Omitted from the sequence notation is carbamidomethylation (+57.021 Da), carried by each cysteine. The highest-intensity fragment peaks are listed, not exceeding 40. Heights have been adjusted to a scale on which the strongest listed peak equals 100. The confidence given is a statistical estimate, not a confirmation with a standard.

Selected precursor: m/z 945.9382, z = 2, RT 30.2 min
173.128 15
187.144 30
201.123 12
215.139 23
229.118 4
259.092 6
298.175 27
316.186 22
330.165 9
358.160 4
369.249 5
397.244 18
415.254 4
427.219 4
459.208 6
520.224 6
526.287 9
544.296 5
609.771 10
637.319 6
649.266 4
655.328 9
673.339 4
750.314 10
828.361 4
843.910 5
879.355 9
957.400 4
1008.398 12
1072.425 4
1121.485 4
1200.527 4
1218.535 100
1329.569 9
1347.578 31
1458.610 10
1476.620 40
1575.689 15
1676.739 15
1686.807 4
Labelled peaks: 520.224 (y4), 649.266 (y5), 750.314 (y6), 879.355 (y7), 1008.398 (y8), 1121.485 (y9), 1218.535 (y10), 609.771 (y10++), 1347.578 (y11), 1476.620 (y12), 1575.689 (y13), 1676.739 (y14), 215.139 (b2), 316.186 (b3), 415.254 (b4), 544.296 (b5), 673.339 (b6), 1200.527 (y10-H2O), 1329.569 (y11-H2O), 1458.610 (y12-H2O), 298.175 (b3-H2O), 397.244 (b4-H2O), 526.287 (b5-H2O), 655.328 (b6-H2O), 187.144 (a2), 173.128 (internal TV-CO), 201.123 (internal TV), 229.118 (internal VE), 259.092 (internal EE), 330.165 (internal TVE), 358.160 (internal VEE), 459.208 (internal TVEE)
Plausible peptides:
1. TLTVEEPIEETEEEDK (confident, 99%)
Mods: none
Chemical formula: C79H127N17O36
Precursor mass error: -0.6 ppm
Backbone bonds with an ion: 11 of 15
Protein's organism: Nezara viridula
Order not shown by the fragments: T1-L2, E13-K16

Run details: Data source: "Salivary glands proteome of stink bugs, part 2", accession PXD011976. The sample comes from Nezara viridula. Sample conditions: material: salivary glands; sex and stage: mature female; extract: soluble protein extract, trypsin digest. Digestion was done with trypsin. Data acquired on Q Exactive Plus.